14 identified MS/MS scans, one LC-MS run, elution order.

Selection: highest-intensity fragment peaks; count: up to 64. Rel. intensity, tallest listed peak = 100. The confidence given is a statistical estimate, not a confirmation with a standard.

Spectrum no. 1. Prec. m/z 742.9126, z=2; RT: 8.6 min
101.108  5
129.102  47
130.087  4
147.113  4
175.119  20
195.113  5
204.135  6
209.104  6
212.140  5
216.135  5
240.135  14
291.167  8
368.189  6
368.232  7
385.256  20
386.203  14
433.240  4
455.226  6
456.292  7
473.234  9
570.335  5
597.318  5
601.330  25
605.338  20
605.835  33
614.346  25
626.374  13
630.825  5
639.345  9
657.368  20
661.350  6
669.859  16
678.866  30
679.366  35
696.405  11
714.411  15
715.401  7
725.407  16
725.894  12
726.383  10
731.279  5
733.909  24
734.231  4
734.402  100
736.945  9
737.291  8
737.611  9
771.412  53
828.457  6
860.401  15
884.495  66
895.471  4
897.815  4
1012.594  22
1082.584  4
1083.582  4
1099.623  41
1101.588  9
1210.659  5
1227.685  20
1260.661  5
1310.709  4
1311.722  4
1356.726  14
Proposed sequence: KEQSKLNSNAPIR (99%)
Bond coverage: 11 of 12 | Observed mass: 1483.811 Da
Marked peaks: 101.108 -> a1, 175.119 -> y1, 216.135 -> internal SK, 240.135 -> b2-H2O, 368.189 -> b3-H2O, 368.232 -> y3-NH3, 385.256 -> y3, 386.203 -> b3, 455.226 -> b4-H2O, 456.292 -> y4, 473.234 -> b4, 570.335 -> y5, 601.330 -> b5, 605.338 -> y11-H2O++, 605.835 -> y11-NH3++, 614.346 -> y11++, 657.368 -> y6, 669.859 -> y12-H2O++, 678.866 -> y12++, 679.366 -> y12++ M+1, 696.405 -> b6-H2O, 714.411 -> b6, 733.909 -> precursor-H2O++, 734.402 -> precursor-NH3++, 771.412 -> y7, 828.457 -> b7, 884.495 -> y8, 1012.594 -> y9, 1099.623 -> y10, 1210.659 -> y11-NH3, 1227.685 -> y11, 1310.709 -> b12, 1311.722 -> b12 M+1, 1356.726 -> y12

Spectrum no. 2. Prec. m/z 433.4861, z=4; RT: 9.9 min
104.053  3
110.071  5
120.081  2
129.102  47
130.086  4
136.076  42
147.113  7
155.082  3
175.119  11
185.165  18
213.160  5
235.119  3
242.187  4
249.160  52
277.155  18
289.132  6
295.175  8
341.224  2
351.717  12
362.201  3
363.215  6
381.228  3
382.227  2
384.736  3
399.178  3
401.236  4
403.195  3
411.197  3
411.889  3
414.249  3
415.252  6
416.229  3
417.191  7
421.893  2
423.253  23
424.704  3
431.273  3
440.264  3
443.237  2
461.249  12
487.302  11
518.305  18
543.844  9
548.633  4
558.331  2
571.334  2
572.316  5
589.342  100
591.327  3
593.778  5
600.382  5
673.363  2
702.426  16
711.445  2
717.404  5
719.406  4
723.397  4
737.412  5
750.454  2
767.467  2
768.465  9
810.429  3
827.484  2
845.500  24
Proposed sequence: SGGGRQHLKSPWGHVK (90%)
Bond coverage: 5 of 15 | Observed mass: 1729.915 Da
Marked peaks: 110.071 -> imm. H, 129.102 -> y1-H2O, 130.086 -> y1-NH3, 147.113 -> y1, 362.201 -> y6++, 440.264 -> y4, 461.249 -> b9++, 548.633 -> y15+++, 723.397 -> y6, 810.429 -> y7

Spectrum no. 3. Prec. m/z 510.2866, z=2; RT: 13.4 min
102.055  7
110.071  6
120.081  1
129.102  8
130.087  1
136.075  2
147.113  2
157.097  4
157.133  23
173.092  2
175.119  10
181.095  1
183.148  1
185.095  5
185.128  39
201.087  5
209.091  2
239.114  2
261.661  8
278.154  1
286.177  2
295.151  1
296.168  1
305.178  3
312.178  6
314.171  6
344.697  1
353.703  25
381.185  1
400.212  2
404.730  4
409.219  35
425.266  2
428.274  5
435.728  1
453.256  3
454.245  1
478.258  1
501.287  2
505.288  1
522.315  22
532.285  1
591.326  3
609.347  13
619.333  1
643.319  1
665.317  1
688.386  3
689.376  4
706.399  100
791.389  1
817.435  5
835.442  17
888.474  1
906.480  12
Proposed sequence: LAEPSPLHR (99%)
Bond coverage: 8 of 8 | Observed mass: 1018.559 Da
Marked peaks: 102.055 -> imm. E, 110.071 -> imm. H, 157.133 -> a2, 173.092 -> internal AE-CO, 175.119 -> y1, 185.128 -> b2, 201.087 -> internal AE, 261.661 -> y4++, 286.177 -> a3, 295.151 -> y2-NH3, 296.168 -> y5-H2O++, 305.178 -> y5++, 312.178 -> y2, 314.171 -> b3, 344.697 -> y6-H2O++, 353.703 -> y6++, 409.219 -> y7-H2O++, 425.266 -> y3, 505.288 -> y4-NH3, 522.315 -> y4, 532.285 -> internal PSPLH, 609.347 -> y5, 688.386 -> y6-H2O, 689.376 -> y6-NH3, 706.399 -> y6, 817.435 -> y7-H2O, 835.442 -> y7, 888.474 -> y8-H2O, 906.480 -> y8

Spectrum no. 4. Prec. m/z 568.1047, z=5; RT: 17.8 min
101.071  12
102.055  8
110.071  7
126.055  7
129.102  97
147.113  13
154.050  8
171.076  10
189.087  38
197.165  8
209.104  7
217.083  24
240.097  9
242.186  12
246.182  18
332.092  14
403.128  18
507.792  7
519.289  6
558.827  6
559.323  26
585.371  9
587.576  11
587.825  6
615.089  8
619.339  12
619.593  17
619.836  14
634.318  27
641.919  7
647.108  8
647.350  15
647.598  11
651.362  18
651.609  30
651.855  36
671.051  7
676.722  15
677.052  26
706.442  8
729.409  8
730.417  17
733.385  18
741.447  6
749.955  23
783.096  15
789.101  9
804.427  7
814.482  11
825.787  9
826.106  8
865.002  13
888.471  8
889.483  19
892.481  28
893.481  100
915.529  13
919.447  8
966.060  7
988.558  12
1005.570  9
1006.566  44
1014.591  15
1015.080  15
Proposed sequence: SEQQQAHPTTTESELIAVRRDKLAK (90%)
Bond coverage: 11 of 24 | Observed mass: 2835.487 Da
Marked peaks: 101.071 -> imm. Q, 102.055 -> imm. E, 110.071 -> imm. H, 129.102 -> y1-H2O, 147.113 -> y1, 189.087 -> a2, 217.083 -> b2, 585.371 -> y10++, 641.919 -> y11++, 676.722 -> y18+++, 677.052 -> y18+++ M+1, 706.442 -> y12++, 741.447 -> y13-NH3++, 749.955 -> y13++, 814.482 -> y14++, 865.002 -> y15++, 915.529 -> y16++, 966.060 -> y17++, 1005.570 -> y18-H2O++, 1014.591 -> y18++

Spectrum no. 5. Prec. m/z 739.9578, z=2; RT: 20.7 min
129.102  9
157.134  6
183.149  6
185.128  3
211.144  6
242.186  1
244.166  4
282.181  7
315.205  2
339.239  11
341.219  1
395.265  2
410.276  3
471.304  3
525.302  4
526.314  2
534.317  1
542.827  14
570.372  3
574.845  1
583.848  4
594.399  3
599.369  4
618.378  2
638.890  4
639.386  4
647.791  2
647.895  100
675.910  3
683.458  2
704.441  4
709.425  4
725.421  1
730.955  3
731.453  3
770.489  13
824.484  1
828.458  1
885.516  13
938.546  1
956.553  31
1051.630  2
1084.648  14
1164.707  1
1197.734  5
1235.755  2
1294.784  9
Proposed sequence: ALPLKADSIVRAPK (99%)
Bond coverage: 12 of 13 | Observed mass: 1477.901 Da
Marked peaks: 129.102 -> y1-H2O, 157.134 -> a2, 183.149 -> internal LP-CO, 185.128 -> b2, 211.144 -> internal LP, 242.186 -> internal LK, 244.166 -> y2, 282.181 -> b3, 315.205 -> y3, 339.239 -> internal PLK, 395.265 -> b4, 410.276 -> internal PLKA, 471.304 -> y4, 525.302 -> internal PLKAD, 534.317 -> y10-NH3++, 542.827 -> y10++, 570.372 -> y5, 594.399 -> b6, 599.369 -> y11++, 618.378 -> b12++, 638.890 -> y12-H2O++, 639.386 -> y12-NH3++, 647.895 -> y12++, 683.458 -> y6, 704.441 -> y13++, 709.425 -> b7, 730.955 -> precursor-H2O++, 731.453 -> precursor-H2O++ M+1, 770.489 -> y7, 885.516 -> y8, 938.546 -> y9-H2O, 956.553 -> y9, 1084.648 -> y10, 1164.707 -> b11, 1197.734 -> y11, 1235.755 -> b12, 1294.784 -> y12

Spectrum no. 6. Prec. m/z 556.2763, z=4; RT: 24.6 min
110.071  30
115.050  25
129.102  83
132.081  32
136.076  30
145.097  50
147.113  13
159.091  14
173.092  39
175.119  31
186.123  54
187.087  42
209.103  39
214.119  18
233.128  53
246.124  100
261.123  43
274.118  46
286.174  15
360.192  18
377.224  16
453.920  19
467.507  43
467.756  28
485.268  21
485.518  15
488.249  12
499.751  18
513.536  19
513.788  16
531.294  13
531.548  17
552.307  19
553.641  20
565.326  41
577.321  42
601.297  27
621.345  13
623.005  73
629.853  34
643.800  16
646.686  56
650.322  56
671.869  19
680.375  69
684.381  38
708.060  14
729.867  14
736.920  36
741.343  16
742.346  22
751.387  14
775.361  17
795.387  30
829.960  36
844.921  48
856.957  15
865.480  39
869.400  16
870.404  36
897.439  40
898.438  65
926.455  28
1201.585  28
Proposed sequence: SWPYVMKEPSNKNYTSYK (90%)
Bond coverage: 8 of 17 | Observed mass: 2221.076 Da
Marked peaks: 129.102 -> y1-H2O, 136.076 -> imm. Y, 147.113 -> y1, 159.091 -> imm. W, 246.124 -> a2, 274.118 -> b2, 360.192 -> internal PYV, 601.297 -> y10++, 650.322 -> y16+++, 729.867 -> y12++, 775.361 -> y6, 795.387 -> y13++, 844.921 -> y14++, 926.455 -> y15++, 1201.585 -> y10

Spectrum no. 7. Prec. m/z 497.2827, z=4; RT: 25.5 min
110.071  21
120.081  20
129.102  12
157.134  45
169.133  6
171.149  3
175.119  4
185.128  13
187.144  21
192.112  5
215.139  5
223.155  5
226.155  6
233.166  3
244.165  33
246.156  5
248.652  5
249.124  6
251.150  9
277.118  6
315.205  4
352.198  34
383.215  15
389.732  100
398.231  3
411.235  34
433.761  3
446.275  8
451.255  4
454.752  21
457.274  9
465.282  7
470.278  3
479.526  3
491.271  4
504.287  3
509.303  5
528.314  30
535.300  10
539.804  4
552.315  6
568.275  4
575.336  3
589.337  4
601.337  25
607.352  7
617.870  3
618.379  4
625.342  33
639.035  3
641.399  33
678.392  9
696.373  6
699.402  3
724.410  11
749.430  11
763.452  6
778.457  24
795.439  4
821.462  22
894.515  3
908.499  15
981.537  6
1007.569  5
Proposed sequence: ALFEKYKVVSPVELHAR (90%)
Bond coverage: 15 of 16 | Observed mass: 1985.102 Da
Marked peaks: 110.071 -> imm. H, 120.081 -> imm. F, 157.134 -> a2, 175.119 -> y1, 185.128 -> b2, 192.112 -> y3++, 223.155 -> internal LH-CO, 246.156 -> y2, 248.652 -> y4++, 249.124 -> internal FE-CO, 251.150 -> internal LH, 277.118 -> internal FE, 383.215 -> y3, 411.235 -> y7++, 451.255 -> y15++++, 454.752 -> y8++, 479.526 -> y16++++, 504.287 -> y9++, 509.303 -> y13+++, 535.300 -> b14+++, 552.315 -> y14+++, 568.275 -> internal FEKY, 589.337 -> b5, 601.337 -> y15+++, 617.870 -> y11++, 625.342 -> y5, 639.035 -> y16+++, 699.402 -> y12++, 724.410 -> y6, 763.452 -> y13++, 821.462 -> y7, 908.499 -> y8, 1007.569 -> y9

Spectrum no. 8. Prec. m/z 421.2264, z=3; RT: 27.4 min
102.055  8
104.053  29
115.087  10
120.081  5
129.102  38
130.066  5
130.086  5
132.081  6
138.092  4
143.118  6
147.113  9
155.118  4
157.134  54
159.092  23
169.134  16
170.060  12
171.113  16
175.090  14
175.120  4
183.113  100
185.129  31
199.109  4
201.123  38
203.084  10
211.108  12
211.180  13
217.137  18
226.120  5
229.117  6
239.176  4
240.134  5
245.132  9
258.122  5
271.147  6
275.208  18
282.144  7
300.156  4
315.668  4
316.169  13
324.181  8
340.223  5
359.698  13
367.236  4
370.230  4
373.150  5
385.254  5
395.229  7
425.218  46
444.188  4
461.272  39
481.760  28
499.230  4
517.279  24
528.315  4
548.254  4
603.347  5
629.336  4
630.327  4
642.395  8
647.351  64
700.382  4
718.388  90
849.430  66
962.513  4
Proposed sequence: EVALMAWGEKK (99%)
Bond coverage: 8 of 10 | Observed mass: 1260.657 Da
Marked peaks: 102.055 -> a1, 104.053 -> imm. M, 129.102 -> y1-H2O, 130.086 -> y1-NH3, 143.118 -> internal VA-CO, 147.113 -> y1, 157.134 -> internal AL-CO, 159.092 -> imm. W, 171.113 -> internal VA, 175.090 -> internal MA-CO, 185.129 -> internal AL, 201.123 -> a2, 203.084 -> internal MA, 211.108 -> b2-H2O, 217.137 -> internal LM-CO, 229.117 -> b2, 245.132 -> internal LM, 258.122 -> internal AW, 275.208 -> y2, 282.144 -> b3-H2O, 300.156 -> b3, 315.668 -> y5-NH3++, 316.169 -> internal ALM, 324.181 -> y5++, 359.698 -> y6++, 373.150 -> internal WGE, 395.229 -> b4-H2O, 425.218 -> y7++, 444.188 -> internal AWGE, 461.272 -> y4, 481.760 -> y8++, 517.279 -> y9++, 629.336 -> y5-H2O, 630.327 -> y5-NH3, 647.351 -> y5, 700.382 -> y6-H2O, 718.388 -> y6, 849.430 -> y7, 962.513 -> y8

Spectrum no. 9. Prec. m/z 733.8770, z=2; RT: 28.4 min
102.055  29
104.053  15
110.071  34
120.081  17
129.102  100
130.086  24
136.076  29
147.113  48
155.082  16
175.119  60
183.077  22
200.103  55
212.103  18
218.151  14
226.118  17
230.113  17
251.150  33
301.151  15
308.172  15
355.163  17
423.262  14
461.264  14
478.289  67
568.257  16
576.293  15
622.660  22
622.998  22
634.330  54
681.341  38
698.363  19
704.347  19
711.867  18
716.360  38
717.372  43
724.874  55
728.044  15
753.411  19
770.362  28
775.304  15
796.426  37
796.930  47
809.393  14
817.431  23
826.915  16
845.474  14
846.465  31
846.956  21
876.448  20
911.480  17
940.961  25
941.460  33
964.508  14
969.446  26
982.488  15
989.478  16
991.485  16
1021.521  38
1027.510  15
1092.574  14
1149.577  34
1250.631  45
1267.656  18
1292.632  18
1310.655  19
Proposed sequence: AQTGAGFLQDFRR (90%)
Bond coverage: 5 of 12 | Observed mass: 1465.739 Da
Marked peaks: 120.081 -> imm. F, 175.119 -> y1, 183.077 -> b2-NH3, 200.103 -> b2, 212.103 -> internal TGA-H2O, 230.113 -> internal TGA, 301.151 -> b3, 461.264 -> y3-NH3, 478.289 -> y3, 576.293 -> y4-NH3, 634.330 -> y11++, 698.363 -> y12++, 704.347 -> y5-NH3, 724.874 -> precursor-H2O++, 817.431 -> y6-NH3, 964.508 -> y7-NH3, 989.478 -> b10, 1021.521 -> y8-NH3, 1149.577 -> y10-NH3, 1250.631 -> y11-NH3, 1267.656 -> y11, 1292.632 -> b12
Likely co-fragmented peptide: LHGMELIDADKTYEPGAEVSSDLGDRKNPVYLK (5+), giving 147.113 -> y1, 251.150 -> b2, 308.172 -> b3, 423.262 -> y3, 568.257 -> b5, 681.341 -> b6

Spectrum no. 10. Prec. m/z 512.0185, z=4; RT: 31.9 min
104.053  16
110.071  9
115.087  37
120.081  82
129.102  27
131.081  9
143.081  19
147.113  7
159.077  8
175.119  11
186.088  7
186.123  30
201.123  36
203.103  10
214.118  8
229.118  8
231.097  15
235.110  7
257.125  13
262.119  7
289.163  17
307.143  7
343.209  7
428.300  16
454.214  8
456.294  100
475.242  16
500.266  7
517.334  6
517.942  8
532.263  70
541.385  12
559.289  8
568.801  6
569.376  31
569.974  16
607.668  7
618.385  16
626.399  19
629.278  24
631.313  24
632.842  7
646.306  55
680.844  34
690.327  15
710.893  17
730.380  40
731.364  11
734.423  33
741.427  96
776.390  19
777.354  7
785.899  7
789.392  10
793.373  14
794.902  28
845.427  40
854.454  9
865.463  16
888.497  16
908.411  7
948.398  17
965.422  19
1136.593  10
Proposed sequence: AANVTEVVFDRGGFKFCGK (90%)
Bond coverage: 11 of 18 | Observed mass: 2044.045 Da
Marked peaks: 115.087 -> a2, 120.081 -> imm. F, 129.102 -> y1-H2O, 143.081 -> b2, 147.113 -> y1, 186.123 -> y2-H2O, 257.125 -> b3, 262.119 -> internal GGF, 307.143 -> y3, 454.214 -> y4, 500.266 -> y9++, 631.313 -> y11++, 680.844 -> y12++, 730.380 -> y13++, 785.899 -> y14-H2O++, 794.902 -> y14++, 845.427 -> y15++
Likely co-fragmented peptide: RVSLIGDFNGWNR (3+), giving 175.119 -> y1, 289.163 -> y2, 343.209 -> b3, 456.294 -> b4, 475.242 -> y3, 532.263 -> y4, 569.376 -> b5, 626.399 -> b6, 646.306 -> y5, 741.427 -> b7, 793.373 -> y6, 888.497 -> b8, 965.422 -> y8

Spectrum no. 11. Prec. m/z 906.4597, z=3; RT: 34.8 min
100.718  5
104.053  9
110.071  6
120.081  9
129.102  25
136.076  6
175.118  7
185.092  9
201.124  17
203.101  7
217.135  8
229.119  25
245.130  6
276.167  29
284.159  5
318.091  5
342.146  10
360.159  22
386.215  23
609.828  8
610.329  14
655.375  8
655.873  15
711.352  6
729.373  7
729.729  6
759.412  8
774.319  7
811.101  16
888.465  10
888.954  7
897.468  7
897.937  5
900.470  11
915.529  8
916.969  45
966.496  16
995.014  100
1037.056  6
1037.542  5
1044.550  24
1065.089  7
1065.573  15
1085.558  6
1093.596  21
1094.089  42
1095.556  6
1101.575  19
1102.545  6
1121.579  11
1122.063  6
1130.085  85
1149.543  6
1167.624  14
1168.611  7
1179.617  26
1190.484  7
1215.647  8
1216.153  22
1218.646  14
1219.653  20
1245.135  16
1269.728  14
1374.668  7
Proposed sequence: EVMVGNVGVGGSNPIRIQSMLTSDTR (90%)
Bond coverage: 12 of 25 | Observed mass: 2716.357 Da
Marked peaks: 104.053 -> imm. M, 175.118 -> y1, 201.124 -> a2, 229.119 -> b2, 245.130 -> internal ML, 276.167 -> y2, 342.146 -> b3-H2O, 360.159 -> b3, 711.352 -> b7-H2O, 759.412 -> y13++, 888.465 -> y16++, 900.470 -> precursor-H2O+++, 916.969 -> y17++, 966.496 -> y18++, 995.014 -> y19++, 1044.550 -> y20++, 1101.575 -> y21++, 1121.579 -> y22-NH3++, 1130.085 -> y22++, 1179.617 -> y23++, 1245.135 -> y24++

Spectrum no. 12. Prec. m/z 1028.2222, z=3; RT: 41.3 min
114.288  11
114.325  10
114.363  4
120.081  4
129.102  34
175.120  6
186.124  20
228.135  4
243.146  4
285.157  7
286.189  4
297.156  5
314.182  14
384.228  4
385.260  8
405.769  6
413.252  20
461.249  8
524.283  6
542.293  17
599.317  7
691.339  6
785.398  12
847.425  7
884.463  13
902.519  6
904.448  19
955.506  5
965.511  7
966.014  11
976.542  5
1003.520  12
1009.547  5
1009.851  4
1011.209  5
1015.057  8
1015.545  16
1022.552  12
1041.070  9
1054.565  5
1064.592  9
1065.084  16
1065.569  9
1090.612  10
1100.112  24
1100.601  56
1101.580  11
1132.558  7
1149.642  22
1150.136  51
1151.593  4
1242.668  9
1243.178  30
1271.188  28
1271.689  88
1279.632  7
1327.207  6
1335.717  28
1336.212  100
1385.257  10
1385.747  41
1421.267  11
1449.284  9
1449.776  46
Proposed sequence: GKGAVEGWVAVVRPGNILFEVGGVTESQAR (99%)
Bond coverage: 19 of 29 | Observed mass: 3081.645 Da
Marked peaks: 120.081 -> imm. F, 175.120 -> y1, 186.124 -> b2, 228.135 -> internal GAV, 243.146 -> b3, 285.157 -> internal GNI, 286.189 -> a4, 297.156 -> b4-NH3, 314.182 -> b4, 385.260 -> a5, 413.252 -> b5, 461.249 -> y4, 524.283 -> b6-H2O, 542.293 -> b6, 599.317 -> b7, 691.339 -> y6, 785.398 -> b8, 847.425 -> y8, 884.463 -> b9, 902.519 -> b18++, 904.448 -> y9, 955.506 -> b10, 965.511 -> y18++, 966.014 -> y18++ M+1, 1003.520 -> y10, 1015.057 -> y19++, 1022.552 -> precursor-NH3+++, 1054.565 -> b11, 1064.592 -> y20++, 1100.112 -> y21++, 1132.558 -> y11, 1149.642 -> y22++, 1150.136 -> y22++ M+1, 1242.668 -> y23++, 1271.188 -> y24++, 1279.632 -> y12, 1327.207 -> y25-NH3++, 1335.717 -> y25++, 1385.257 -> y26++, 1449.284 -> y28++

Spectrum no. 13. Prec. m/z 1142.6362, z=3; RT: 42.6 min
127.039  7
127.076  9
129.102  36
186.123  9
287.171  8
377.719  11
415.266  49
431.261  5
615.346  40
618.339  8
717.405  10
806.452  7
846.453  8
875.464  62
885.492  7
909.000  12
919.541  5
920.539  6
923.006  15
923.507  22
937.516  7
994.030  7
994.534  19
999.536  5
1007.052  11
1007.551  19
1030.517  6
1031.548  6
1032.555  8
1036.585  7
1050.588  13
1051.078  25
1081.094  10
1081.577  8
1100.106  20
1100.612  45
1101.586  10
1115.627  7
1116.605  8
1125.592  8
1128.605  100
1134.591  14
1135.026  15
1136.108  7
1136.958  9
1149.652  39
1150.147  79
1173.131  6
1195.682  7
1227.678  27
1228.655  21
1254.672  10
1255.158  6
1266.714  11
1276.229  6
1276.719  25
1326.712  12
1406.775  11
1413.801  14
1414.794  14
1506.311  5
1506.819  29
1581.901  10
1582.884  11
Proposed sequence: KTGKPFFLYLAFPAPHGNLVVPGVPYPSGGGLK (99%)
Bond coverage: 16 of 32 | Observed mass: 3424.887 Da
Marked peaks: 129.102 -> y1-H2O, 186.123 -> internal GK, 287.171 -> b3, 415.266 -> b4, 431.261 -> y5, 615.346 -> y7, 618.339 -> internal PHGNLV, 806.452 -> b7, 875.464 -> y9, 919.541 -> b8, 920.539 -> b8 M+1, 923.006 -> y19++, 923.507 -> y19++ M+1, 994.030 -> b18++, 1007.052 -> y21++, 1007.551 -> y21++ M+1, 1031.548 -> y11, 1050.588 -> b19++, 1100.106 -> b20++, 1100.612 -> b20++ M+1, 1128.605 -> y12, 1136.958 -> precursor-NH3+++, 1149.652 -> b21++, 1150.147 -> b21++ M+1, 1195.682 -> b10, 1227.678 -> y13, 1266.714 -> b11, 1276.229 -> b24++, 1413.801 -> b12, 1414.794 -> b12 M+1, 1506.311 -> y29++, 1581.901 -> b14

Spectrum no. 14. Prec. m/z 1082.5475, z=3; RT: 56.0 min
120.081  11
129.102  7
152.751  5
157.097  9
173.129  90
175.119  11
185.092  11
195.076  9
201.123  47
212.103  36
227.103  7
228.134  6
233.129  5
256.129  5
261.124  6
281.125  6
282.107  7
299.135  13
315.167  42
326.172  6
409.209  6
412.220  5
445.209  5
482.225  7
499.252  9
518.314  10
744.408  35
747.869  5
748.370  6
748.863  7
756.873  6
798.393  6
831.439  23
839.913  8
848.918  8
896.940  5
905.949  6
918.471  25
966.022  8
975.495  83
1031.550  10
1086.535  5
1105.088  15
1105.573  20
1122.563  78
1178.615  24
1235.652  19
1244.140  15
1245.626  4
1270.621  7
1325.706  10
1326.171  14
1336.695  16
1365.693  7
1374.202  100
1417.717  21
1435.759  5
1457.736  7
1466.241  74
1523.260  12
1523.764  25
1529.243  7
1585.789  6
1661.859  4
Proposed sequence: SINPSPYMFFMRLPEVTLFGSSPELMVR (99%)
Bond coverage: 20 of 27 | Observed mass: 3244.621 Da
Marked peaks: 120.081 -> imm. F, 157.097 -> internal PS-CO, 173.129 -> a2, 175.119 -> y1, 185.092 -> internal PS, 201.123 -> b2, 212.103 -> internal NP, 227.103 -> internal PE, 228.134 -> internal IN, 233.129 -> internal PY-CO, 261.124 -> internal PY, 281.125 -> internal NPS-H2O, 299.135 -> internal NPS, 315.167 -> b3, 326.172 -> internal PEV, 412.220 -> b4, 445.209 -> internal PSPY, 482.225 -> b5-NH3, 499.252 -> b5, 518.314 -> y4, 744.408 -> y6, 831.439 -> y7, 896.940 -> b15-H2O++, 918.471 -> y8, 966.022 -> y17++, 975.495 -> y9, 1031.550 -> y18++, 1105.088 -> y19++, 1122.563 -> y10, 1178.615 -> y20++, 1235.652 -> y11, 1244.140 -> y21++, 1336.695 -> y12, 1365.693 -> y23-NH3++, 1374.202 -> y23++, 1417.717 -> y24++, 1435.759 -> y13, 1457.736 -> y25-NH3++, 1466.241 -> y25++, 1523.260 -> y26++, 1523.764 -> y26++ M+1, 1661.859 -> y15

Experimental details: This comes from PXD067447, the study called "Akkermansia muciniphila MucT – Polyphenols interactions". Sample from Akkermansia muciniphila ATCC BAA-835. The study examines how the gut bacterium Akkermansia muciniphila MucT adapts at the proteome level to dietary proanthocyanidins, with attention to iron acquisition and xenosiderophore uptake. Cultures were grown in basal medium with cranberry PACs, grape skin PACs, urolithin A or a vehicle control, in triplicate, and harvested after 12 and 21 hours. Cleaved with trypsin. Spectra were acquired by HCD fragmentation; the instrument was Orbitrap Exploris 480.